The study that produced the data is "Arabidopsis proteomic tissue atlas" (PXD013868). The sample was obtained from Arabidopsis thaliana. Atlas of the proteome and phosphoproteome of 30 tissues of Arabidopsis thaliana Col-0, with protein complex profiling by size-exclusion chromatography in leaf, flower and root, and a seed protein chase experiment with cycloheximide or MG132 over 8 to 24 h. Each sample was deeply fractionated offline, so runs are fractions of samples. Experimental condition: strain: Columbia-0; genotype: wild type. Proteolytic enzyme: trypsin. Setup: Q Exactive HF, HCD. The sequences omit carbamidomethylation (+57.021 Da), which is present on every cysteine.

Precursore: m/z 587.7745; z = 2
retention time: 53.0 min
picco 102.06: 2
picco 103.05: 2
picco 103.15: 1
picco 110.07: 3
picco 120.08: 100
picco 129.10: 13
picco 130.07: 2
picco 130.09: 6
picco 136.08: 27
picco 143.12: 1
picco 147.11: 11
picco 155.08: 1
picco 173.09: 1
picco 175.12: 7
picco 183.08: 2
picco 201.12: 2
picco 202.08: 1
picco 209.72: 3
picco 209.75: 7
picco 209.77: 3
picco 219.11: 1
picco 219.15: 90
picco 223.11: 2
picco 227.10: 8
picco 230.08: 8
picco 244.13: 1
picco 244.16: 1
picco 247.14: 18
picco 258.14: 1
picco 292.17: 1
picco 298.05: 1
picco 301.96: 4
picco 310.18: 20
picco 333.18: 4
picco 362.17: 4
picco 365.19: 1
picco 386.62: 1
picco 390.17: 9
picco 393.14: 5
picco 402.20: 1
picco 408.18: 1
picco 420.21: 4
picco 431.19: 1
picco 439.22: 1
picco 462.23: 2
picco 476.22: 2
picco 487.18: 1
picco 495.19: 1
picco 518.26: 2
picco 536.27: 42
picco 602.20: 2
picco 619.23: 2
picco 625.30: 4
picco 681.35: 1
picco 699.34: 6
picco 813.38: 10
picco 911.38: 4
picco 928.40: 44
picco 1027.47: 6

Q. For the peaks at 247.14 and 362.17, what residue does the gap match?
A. The residue matching the gap of 115.03 is aspartate (D), residue mass 115.03.

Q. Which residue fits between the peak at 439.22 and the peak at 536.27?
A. The difference is 97.05, which corresponds to proline (P), residue mass 97.05.

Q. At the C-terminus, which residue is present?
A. Lysine, i.e. K.

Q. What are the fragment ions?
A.
120.08	Imm-F
219.15	a2
928.40	y7
536.27	y4
136.08	Imm-Y
310.18	y2
247.14	b2
129.10	y1-H2O
147.11	y1
813.38	y6
390.17	int. YPE
230.08	int. DN
227.10	int. PE
1027.47	y8
130.09	y1-NH3
699.34	y5
393.14	int. DNY
911.38	y7-NH3
362.17	b3
102.06	Imm-E
518.26	y4-H2O
202.08	int. DN-CO
292.17	y2-H2O
439.22	y3

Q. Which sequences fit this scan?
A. FVDNYPEYK - 99%

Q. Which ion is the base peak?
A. The identity of the m/z 120.08 peak is Imm-F: the immonium ion of phenylalanine.